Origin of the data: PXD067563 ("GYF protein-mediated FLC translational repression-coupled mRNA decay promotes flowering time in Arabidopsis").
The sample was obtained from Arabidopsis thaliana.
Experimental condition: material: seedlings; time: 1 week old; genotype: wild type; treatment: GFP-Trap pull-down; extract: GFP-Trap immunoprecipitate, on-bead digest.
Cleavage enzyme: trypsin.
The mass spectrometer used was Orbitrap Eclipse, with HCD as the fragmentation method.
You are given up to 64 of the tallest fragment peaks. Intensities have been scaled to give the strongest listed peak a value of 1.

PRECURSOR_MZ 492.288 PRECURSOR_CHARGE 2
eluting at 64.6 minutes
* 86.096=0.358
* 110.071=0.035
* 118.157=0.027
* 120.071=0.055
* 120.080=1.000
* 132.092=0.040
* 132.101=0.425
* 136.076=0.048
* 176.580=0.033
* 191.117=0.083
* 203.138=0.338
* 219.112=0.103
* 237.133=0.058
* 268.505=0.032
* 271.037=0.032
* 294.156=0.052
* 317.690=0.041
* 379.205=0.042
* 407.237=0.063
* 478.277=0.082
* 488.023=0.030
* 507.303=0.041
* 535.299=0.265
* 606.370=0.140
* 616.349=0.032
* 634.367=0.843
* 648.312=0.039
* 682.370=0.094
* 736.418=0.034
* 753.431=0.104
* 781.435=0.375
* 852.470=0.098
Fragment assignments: 120.080 (imm F), 634.367 (b(7)), 132.101 (y(1)), 781.435 (b(8)), 86.096 (imm L/I), 203.138 (y(2)), 535.299 (b(6)), 606.370 (a(7)), 219.112 (internal-FA), 852.470 (b(9)), 191.117 (internal-FA-28), 478.277 (b(5)), 407.237 (b(4)), 237.133 (b(2)), 294.156 (b(3)), 379.205 (internal-HGLA), 507.303 (a(6)), 317.690 (b(7)^2), 110.071 (imm H), 616.349 (b(7)-18)
Peptide candidates:
* VHGLAGVFAL (confidence 0.99)
Modified residues: none
Bonds covered: 8 of 9
Termini: one end was not made by the enzyme
Stretches of unproven order: V1-H2